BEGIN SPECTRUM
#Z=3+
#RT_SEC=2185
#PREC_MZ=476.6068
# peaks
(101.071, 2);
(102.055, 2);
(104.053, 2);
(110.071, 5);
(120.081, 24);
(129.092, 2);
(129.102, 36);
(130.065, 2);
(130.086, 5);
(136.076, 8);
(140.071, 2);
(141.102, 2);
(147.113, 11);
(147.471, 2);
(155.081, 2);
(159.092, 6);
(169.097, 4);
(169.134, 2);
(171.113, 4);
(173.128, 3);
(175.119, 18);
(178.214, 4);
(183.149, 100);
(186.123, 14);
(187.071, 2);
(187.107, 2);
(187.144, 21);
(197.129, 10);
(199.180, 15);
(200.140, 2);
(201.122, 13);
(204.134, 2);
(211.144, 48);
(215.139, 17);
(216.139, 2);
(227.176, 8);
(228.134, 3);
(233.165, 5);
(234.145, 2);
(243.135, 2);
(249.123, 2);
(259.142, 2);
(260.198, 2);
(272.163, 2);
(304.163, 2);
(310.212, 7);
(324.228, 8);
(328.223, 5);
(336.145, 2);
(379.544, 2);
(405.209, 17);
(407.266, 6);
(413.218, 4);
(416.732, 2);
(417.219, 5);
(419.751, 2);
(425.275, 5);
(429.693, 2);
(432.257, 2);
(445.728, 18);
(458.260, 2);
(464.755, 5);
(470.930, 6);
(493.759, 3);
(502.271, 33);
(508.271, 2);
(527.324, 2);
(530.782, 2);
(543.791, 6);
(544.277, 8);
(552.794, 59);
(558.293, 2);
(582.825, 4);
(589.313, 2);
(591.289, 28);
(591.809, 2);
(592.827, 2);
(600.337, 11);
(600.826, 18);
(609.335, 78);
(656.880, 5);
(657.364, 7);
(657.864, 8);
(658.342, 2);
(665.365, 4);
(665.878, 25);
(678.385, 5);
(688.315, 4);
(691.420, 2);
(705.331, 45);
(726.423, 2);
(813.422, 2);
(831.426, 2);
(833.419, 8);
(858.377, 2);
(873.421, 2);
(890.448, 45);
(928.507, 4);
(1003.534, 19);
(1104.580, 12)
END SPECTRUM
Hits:
#1 PIITLGKNWTER | very strong, 99%
Mods: none
Elemental formula: C65H106N18O18
Error: +3.7 ppm
Matched intensity: 76%
Bond coverage: 11 of 11
Peak assignments: 102.055 [imm(E)], 159.092 [imm(W)], 171.113 [int(LG)], 175.119 [y1], 183.149 [a2], 186.123 [int(GK)], 187.144 [int(IT-CO)], 197.129 [int(IT-H2O)], 199.180 [int(II-CO)], 211.144 [b2], 215.139 [int(IT)], 216.139 [int(IT) isotope], 227.176 [int(II)], 272.163 [int(TLG)], 304.163 [y2], 310.212 [int(IIT-H2O)], 324.228 [b3], 328.223 [int(IIT)], 405.209 [y3], 407.266 [b4-H2O], 417.219 [y6++], 425.275 [b4], 445.728 [y7++], 470.930 [p-NH3+++], 493.759 [y8-NH3++], 502.271 [y8++], 543.791 [y9-H2O++], 544.277 [y9-NH3++], 552.794 [y9++], 591.289 [y4], 600.826 [y10-NH3++], 609.335 [y10++], 657.364 [y11-NH3++], 657.864 [y11-NH3++ isotope], 665.878 [y11++], 705.331 [y5], 833.419 [y6], 873.421 [y7-NH3], 890.448 [y7], 1003.534 [y8], 1104.580 [y9]

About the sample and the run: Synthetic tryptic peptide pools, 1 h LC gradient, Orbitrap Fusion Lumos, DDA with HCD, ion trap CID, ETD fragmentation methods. Sample conditions: run type: standard; material: synthetic tryptic peptide pool. Fragmented by HCD. The sample consists of synthetic peptides.